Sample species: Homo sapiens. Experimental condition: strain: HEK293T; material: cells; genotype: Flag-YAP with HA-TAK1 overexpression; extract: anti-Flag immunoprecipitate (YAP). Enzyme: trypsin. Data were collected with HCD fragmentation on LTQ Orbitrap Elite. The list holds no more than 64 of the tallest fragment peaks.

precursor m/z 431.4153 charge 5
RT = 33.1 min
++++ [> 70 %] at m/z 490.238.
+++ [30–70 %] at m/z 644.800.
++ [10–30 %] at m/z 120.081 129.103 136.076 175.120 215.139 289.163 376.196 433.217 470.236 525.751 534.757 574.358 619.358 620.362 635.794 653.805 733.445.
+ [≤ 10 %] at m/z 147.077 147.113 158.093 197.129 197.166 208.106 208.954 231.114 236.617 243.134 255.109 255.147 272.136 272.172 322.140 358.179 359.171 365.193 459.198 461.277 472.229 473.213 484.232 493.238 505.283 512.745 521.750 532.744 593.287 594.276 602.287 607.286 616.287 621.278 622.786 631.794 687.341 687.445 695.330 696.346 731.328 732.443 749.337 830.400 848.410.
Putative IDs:
#1 ELMTHHVHTYGLIMGGSNR, 0.99
Mods: none | Molecular formula: C92H145N29O27S2 | Monoisotopic mass: 2152.0306 Da | Mass error: +4.4 ppm | Order not fixed by the main ion series: E1-L2, M3-H6, T9-G11
Fragment annotation: y5 490.238 | b11-H2O²⁺ 644.800 | b11²⁺ 653.805 | y4 433.217 | y1 175.120 | y3 376.196 | b9-H2O²⁺ 534.757 | y10-NH3²⁺ 525.751 | a2 215.139 | y2 289.163 | immonium Y 136.076 | y5-H2O 472.229 | y2-NH3 272.136 | b8-H2O²⁺ 484.232 | b5-H2O 594.276 | y4-H2O²⁺ 208.106 | int. HTYG 459.198 | b6-H2O 731.328 | y6 621.278 | y5-NH3 473.213 | b7-H2O 830.400 | b10-H2O²⁺ 616.287 | b8²⁺ 493.238 | y1-NH3 158.093 | b2 243.134 | b16³⁺ 593.287 | b7 848.410 | y3-NH3 359.171 | int. TYG 322.140 | b6 749.337 | y5-H2O²⁺ 236.617